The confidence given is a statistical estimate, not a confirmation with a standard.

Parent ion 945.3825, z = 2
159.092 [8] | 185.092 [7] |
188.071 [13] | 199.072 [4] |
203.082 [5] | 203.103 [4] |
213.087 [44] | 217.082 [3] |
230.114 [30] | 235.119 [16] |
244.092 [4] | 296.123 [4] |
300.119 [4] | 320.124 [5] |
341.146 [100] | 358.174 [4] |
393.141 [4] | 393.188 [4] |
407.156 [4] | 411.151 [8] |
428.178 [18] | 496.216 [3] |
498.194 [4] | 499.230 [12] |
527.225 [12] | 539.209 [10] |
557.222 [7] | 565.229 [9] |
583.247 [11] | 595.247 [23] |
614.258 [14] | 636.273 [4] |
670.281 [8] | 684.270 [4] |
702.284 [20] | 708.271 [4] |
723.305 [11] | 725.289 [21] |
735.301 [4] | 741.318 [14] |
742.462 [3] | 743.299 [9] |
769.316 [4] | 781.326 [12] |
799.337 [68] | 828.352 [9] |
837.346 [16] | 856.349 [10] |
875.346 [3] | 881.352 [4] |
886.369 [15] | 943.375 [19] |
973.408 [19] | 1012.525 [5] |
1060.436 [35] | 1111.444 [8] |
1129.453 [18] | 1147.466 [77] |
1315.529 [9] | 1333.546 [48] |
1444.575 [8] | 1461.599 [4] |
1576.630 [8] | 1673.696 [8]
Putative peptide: ESPDQWSSSSPHSASDW
How sure: very high, 99%
Chemical formula: C80H108N22O32
Precursor error: +0.2 ppm
Explained intensity: 78%
Cleavages seen: 13 of 16
Measured neutral mass: 1888.750 Da
Residues whose order the peaks leave open: E1-S2, S13-A14, D16-W17
Fragment assignments: 159.092 Imm-W, 185.092 int SP, 199.072 b2-H2O, 213.087 int PD, 217.082 b2, 235.119 int PH, 244.092 int DQ, 296.123 b3-H2O, 300.119 int SPD, 320.124 y2, 341.146 int PDQ, 393.188 int PHSA, 407.156 y3, 411.151 b4-H2O, 428.178 int SPDQ, 527.225 int PDQW, 539.209 b5-H2O, 557.222 b5, 565.229 y5, 595.247 int PHSASD, 614.258 int PDQWS, 684.270 y6-H2O, 702.284 y6, 725.289 b6-H2O, 743.299 b6, 781.326 y7-H2O, 799.337 y7, 837.346 y15^2, 886.369 y8, 973.408 y9, 1060.436 y10, 1129.453 y11-H2O, 1147.466 y11, 1315.529 y12-H2O, 1333.546 y12, 1444.575 y13-NH3, 1461.599 y13, 1576.630 y14, 1673.696 y15

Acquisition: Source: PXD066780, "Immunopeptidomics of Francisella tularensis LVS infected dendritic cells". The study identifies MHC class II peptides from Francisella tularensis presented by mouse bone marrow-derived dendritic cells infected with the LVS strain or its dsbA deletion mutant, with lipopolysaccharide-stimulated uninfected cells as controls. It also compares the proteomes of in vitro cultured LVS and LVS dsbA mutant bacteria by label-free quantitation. The workflow contained no protease digestion step. Mass spectrometer: Q Exactive.